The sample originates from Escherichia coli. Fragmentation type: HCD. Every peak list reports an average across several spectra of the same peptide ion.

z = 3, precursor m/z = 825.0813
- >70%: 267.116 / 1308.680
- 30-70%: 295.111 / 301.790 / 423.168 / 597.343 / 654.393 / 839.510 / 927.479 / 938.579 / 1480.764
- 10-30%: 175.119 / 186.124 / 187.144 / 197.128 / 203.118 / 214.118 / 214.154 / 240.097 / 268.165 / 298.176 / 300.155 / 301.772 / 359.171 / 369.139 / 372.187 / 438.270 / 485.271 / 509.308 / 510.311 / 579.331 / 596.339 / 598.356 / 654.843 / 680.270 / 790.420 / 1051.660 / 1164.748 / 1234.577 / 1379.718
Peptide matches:
1. M(ox)FQQEVTITAPNGLHTRPAAQF 90%
Modifications: oxidation on M1 | Elemental formula: C109H169N31O33S | Calculated mass: 2472.2220 Da | Source protein: Phosphocarrier protein HPr (ptsH, P0AA04) | Residues: 1-22 | Organism: Escherichia coli
Interpreted peaks:
ion	m/z
y7+	790.420
y8+ +H	927.479
y12+	1308.680
y12++	654.843
y13+ +A	1379.718
y14+ +T	1480.764
b2+ +M(ox)F	295.111
b3+ +Q	423.168
b5+ +QE	680.270
b3-CH4SO+	359.171
a2+	267.116